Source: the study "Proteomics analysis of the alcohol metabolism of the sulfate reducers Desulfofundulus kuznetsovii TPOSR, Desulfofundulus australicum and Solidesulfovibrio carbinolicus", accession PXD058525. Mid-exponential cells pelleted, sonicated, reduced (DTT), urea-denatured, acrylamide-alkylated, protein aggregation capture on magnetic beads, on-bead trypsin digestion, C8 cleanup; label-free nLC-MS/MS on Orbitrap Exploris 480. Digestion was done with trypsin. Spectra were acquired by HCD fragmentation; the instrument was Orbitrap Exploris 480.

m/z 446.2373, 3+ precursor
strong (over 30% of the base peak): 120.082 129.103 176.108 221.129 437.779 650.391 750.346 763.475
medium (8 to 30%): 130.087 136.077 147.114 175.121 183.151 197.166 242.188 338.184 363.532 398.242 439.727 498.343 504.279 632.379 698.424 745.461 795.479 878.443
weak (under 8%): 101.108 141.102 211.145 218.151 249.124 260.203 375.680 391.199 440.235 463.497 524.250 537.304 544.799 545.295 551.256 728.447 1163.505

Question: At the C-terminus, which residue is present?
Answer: Arginine, written R.

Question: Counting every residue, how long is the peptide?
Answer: It contains 11 residues.

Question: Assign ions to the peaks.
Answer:
- imm K, 101.108
- imm F, 120.082
- imm Y, 136.077
- y1, 175.121
- a2, 221.129
- b2, 249.124
- y2, 338.184
- y9(3+), 363.532
- y6(2+), 375.680
- y7(2+), 439.727
- precursor-H2O(3+), 440.235
- y4, 524.250
- y9(2+), 544.799
- y6, 750.346
- y7, 878.443

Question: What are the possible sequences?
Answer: FTPLKPEADYR - secure, 99%